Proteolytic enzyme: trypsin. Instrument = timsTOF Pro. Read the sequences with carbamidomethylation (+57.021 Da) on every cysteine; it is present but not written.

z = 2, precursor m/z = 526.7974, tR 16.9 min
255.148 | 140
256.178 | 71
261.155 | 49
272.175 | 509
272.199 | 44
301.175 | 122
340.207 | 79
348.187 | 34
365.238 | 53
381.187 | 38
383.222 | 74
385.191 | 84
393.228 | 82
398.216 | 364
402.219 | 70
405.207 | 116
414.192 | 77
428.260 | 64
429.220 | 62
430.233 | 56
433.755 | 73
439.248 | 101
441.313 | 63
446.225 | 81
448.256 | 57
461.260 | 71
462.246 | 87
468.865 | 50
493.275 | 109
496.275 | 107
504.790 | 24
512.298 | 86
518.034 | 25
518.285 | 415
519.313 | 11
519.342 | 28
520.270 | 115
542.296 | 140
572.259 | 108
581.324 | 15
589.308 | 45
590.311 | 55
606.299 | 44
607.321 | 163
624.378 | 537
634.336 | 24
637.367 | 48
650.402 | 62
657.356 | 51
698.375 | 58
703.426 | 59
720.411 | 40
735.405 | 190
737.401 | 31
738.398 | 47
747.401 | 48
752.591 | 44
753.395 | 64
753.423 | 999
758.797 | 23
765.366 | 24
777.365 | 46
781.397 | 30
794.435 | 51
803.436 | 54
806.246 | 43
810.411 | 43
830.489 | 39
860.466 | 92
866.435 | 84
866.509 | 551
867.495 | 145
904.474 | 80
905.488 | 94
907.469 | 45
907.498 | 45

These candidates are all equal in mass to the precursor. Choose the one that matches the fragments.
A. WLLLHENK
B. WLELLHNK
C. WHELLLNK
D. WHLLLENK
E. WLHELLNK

B - WLELLHNK.

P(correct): 99%
What each peak is:
ion	m/z
y6	753.423
y7	866.509
y5	624.378
a2	272.175
parent-17^2	518.285
y3	398.216
y6-18	735.405
b4	542.296
internal ELLH	493.275
y7^2	433.755
b3	429.220
y2	261.155
b5-18	637.367
y3-17	381.187